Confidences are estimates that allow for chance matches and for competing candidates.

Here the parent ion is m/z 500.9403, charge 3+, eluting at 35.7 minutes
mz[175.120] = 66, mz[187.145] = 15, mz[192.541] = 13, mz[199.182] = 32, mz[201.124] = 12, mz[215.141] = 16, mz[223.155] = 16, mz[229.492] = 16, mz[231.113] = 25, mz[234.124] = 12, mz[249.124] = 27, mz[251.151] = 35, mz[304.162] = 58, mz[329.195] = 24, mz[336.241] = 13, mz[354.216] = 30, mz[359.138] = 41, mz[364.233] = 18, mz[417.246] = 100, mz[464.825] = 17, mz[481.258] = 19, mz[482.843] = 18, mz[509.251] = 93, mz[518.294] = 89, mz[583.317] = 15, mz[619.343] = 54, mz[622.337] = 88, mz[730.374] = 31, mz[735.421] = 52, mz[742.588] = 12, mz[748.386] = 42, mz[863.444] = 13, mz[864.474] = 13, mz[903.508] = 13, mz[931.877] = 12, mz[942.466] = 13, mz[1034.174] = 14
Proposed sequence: EFLHLIETTIER
Match confidence: confident
Modified residues: none
Chemical formula: C68H109N17O21
Monoisotopic mass: 1499.7984 Da
Mass error: +0.5 ppm
Share of listed intensity explained: 68%
Cleavages seen: 6 of 11
Observed mass: 1499.799 Da
Peaks accounted for: 175.120 = y1, 187.145 = int. TI-CO, 215.141 = int. TI, 223.155 = int. LH-CO, 249.124 = a2, 251.151 = int. LH, 304.162 = y2, 364.233 = int. LHL, 417.246 = y3, 509.251 = b4-H2O, 518.294 = y4, 619.343 = y5, 622.337 = b5-H2O, 730.374 = y6-H2O, 735.421 = b6-H2O, 748.386 = y6

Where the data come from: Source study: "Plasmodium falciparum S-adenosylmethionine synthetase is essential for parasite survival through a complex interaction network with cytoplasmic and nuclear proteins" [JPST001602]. Sample details: organism: Plasmodium falciparum; strain: NF54; extract: streptavidin pull-down of biotinylated proteins; method: nanoLC-MS/MS Orbitrap Exploris 480 DDA positive mode. enzyme=trypsin. Fragmented by HCD.